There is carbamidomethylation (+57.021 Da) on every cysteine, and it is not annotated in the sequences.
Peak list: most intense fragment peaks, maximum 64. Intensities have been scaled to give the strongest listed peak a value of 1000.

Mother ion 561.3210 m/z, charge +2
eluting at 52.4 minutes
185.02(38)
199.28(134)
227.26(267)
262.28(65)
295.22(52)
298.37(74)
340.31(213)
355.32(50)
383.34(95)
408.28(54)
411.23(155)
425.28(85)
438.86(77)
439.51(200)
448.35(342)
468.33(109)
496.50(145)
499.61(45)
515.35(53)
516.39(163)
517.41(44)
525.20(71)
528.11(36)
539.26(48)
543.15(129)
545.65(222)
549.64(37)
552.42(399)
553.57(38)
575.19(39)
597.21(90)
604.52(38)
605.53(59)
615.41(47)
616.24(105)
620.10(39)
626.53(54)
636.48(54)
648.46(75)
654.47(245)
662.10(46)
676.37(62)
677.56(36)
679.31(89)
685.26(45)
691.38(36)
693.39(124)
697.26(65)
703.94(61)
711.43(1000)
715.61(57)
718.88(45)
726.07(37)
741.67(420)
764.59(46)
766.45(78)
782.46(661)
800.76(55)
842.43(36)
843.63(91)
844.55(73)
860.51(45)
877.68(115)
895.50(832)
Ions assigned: y7+ at 711.43, y9+ at 895.50, y8+ at 782.46, p-H2O++ at 552.42, y9++ at 448.35, b2+ at 227.26, y6+ at 654.47, b3+ at 340.31, y9-H2O++ at 439.51, b4+ at 411.23, a2+ at 199.28, y7-H2O+ at 693.39, b5+ at 468.33, a4+ at 383.34, y5+ at 597.21, y3+ at 425.28, y2+ at 262.28, y3-NH3+ at 408.28, b7+ at 626.53, b9+ at 860.51
Sequence: LIIAGGTAYSR
Probability: 99%
Chemical formula: C50H84N14O15; Theoretical neutral mass: 1120.6241 Da; Precursor error: +3.0 ppm; Matched intensity: 61%; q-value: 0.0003; Organism: Rhizobium leguminosarum; Observed mass: 1120.627 Da; Residues the ladder does not order: S10-R11

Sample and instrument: Conditions of this sample: material: root nodule bacteroids. Proteins were subjected to digestion with trypsin. Instrument: LTQ Orbitrap (fragmentation by CID). Fragments were measured at unit resolution, so match them within 0.5 m/z.